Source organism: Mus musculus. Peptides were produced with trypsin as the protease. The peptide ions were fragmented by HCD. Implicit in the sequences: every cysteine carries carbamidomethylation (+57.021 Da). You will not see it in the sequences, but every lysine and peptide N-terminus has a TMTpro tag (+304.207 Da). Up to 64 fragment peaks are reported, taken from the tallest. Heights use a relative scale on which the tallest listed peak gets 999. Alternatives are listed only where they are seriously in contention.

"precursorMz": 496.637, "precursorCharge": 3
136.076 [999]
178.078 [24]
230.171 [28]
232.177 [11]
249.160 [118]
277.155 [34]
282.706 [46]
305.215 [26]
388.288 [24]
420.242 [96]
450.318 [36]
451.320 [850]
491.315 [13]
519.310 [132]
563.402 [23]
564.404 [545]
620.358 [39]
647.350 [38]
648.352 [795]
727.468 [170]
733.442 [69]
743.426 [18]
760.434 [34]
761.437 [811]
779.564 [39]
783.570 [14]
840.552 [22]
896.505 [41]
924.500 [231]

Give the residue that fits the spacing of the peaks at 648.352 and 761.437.
The interval measures 113.085 and matches leucine or isoleucine (L/I), residue mass 113.084.

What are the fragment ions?
136.076 imm Y
249.160 internal LY-CO
277.155 internal LY
282.706 y2++
305.215 cleaved tag
420.242 b1
451.320 y1
491.315 a2
519.310 b2
564.404 y2
620.358 a3
648.352 b3
727.468 y3
733.442 a4
743.426 b4-H2O
761.437 b4
840.552 y4
896.505 a5
924.500 b5

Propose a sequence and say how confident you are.
#1 DVELYLK (confidence 99%)